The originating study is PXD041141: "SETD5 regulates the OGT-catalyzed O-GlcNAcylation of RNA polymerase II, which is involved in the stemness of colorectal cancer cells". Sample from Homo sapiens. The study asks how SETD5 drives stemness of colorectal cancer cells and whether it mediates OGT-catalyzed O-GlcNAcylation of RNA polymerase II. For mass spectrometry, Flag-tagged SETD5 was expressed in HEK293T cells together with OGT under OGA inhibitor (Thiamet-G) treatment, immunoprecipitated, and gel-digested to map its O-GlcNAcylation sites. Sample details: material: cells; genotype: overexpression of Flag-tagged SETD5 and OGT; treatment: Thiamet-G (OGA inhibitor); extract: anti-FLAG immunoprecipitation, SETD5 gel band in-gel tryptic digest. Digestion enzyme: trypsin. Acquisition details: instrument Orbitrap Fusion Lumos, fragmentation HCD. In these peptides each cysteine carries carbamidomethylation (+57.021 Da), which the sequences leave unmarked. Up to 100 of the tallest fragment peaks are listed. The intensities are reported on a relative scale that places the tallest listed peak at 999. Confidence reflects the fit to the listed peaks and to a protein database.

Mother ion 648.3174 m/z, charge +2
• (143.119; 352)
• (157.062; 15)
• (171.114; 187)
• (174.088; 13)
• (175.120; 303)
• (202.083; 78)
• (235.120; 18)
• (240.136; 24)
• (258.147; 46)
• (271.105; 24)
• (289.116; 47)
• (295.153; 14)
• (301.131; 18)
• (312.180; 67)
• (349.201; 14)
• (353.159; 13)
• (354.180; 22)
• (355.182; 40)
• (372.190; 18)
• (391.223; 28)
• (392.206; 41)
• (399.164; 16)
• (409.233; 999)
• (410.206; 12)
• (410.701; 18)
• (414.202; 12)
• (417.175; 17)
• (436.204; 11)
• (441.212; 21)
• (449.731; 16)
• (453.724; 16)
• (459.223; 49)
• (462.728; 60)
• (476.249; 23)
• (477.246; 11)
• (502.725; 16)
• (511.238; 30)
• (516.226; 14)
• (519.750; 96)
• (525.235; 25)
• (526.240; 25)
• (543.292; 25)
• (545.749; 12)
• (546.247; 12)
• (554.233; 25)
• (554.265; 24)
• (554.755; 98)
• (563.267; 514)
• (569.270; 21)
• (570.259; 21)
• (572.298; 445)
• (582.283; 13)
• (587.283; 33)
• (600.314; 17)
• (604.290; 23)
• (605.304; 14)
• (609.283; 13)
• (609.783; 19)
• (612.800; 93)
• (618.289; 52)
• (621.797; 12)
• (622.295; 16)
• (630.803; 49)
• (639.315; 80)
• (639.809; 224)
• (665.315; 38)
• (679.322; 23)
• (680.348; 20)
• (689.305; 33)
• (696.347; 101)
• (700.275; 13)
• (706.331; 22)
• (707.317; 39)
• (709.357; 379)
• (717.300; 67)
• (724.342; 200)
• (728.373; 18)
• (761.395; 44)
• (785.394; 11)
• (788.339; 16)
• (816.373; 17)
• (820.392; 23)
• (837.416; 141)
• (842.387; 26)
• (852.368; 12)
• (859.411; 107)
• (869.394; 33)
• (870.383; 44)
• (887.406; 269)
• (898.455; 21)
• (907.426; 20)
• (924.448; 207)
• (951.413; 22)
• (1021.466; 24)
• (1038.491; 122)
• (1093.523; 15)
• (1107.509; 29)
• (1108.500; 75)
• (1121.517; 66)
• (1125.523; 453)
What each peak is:
- y1 +R, 175.120
- y2 +H, 312.180
- y3 +P, 409.233
- y4 +Y, 572.298
- y5 +H, 709.357
- y5++, 355.182
- y6 +Q, 837.416
- y7 +S, 924.448
- y7++, 462.728
- y8 +N, 1038.491
- y8++, 519.750
- y9 +S, 1125.523
- y9++, 563.267
- y10++ +V, 612.800
- b2 +AV, 171.114
- b3 +S, 258.147
- b4 +N, 372.190
- b5 +S, 459.223
- b6 +Q, 587.283
- b7 +H, 724.342
- b8 +Y, 887.406
- b10 +PH, 1121.517
- y2-NH3, 295.153
- y3-H2O, 391.223
- y3-NH3, 392.206
- y6-NH3, 820.392
- y6-NH3++, 410.701
- y7-NH3, 907.426
- y7-H2O++, 453.724
- y8-NH3, 1021.466
- y8-NH3++, 511.238
- y9-H2O, 1107.509
- y9-NH3, 1108.500
- y9-H2O++, 554.265
- y9-NH3++, 554.755
- y10-NH3++, 604.290
- b3-H2O, 240.136
- b4-H2O, 354.180
- b5-H2O, 441.212
- b6-H2O, 569.270
- b6-NH3, 570.259
- b7-H2O, 706.331
- b7-NH3, 707.317
- b8-H2O, 869.394
- b8-NH3, 870.383
- a2, 143.119
- a7, 696.347
- a8, 859.411
- a10, 1093.523
- prec-H2O++, 639.315
- prec-NH3++, 639.809
- internal SN-CO, 174.088
- internal SN, 202.083
- internal PH, 235.120
- internal SNS-H2O, 271.105
- internal SNS, 289.116
- internal HY, 301.131
- internal SQH, 353.159
- internal SNSQ, 417.175
- internal SQHY, 516.226
- internal QHYP, 526.240
Leading candidate: AVSNSQHYPHR
Confidence in the match: near certain
Bond coverage: 10 of 10
Cleavage: one end was not made by the enzyme
Residues the ladder does not order: none